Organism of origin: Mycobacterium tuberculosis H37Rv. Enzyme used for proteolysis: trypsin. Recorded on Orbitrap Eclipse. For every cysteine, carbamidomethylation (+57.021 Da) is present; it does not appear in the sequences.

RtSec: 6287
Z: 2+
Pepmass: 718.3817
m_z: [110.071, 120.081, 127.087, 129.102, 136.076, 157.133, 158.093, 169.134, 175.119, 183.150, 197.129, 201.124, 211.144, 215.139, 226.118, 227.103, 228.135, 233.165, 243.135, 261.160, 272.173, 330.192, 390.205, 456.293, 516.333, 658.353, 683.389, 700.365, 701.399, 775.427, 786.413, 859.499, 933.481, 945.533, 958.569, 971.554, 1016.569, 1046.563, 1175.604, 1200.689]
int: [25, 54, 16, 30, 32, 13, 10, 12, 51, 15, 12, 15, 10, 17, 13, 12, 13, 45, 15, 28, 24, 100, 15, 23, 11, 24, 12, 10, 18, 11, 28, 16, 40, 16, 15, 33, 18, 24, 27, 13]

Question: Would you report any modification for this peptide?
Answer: None.

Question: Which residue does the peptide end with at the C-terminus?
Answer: Arginine [R].

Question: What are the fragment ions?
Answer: {"y1": 175.12, "y2": 272.17, "y4": 456.29, "y6": 658.35, "y7": 786.41, "y8": 933.48, "y9": 1046.56, "y10": 1175.60, "b2": 261.16, "b3": 390.21, "y1-17": 158.09, "a2": 233.17, "int LE-28": 215.14, "int LE": 243.14, "Imm-F": 120.08}

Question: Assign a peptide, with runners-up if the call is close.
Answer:
1. FLELFQSDLAPR 0.99